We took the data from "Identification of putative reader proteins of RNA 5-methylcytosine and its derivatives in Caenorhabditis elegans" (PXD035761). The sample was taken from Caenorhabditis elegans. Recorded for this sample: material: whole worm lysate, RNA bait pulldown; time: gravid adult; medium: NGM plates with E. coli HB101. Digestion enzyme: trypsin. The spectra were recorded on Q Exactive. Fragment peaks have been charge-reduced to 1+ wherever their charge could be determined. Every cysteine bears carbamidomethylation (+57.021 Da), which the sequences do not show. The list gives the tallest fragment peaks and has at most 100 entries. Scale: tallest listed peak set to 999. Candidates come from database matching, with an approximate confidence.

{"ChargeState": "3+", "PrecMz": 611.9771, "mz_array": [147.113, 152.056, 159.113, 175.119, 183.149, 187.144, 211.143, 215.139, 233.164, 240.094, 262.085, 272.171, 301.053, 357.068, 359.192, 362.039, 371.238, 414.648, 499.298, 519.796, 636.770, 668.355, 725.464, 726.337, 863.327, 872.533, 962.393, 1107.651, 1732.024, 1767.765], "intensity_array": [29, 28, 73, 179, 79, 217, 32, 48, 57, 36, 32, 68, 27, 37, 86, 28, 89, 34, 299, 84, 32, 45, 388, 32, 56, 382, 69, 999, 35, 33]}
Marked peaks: 175.119 y1; 272.171 y2; 371.238 y3; 499.298 y4; 725.464 y6; 872.533 y7; 262.085 b2; 863.327 b7; 962.393 b8
Peptide candidates:
* TCDKDDQVFLLQVPR, probability 99%
PTMs: only the fixed ones; Calculated mass: 1832.9091 Da; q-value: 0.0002; Taxon: Caenorhabditis elegans; Precursor neutral mass: 1832.909 Da; Residues whose order the peaks leave open: T1-C2, D3-Q7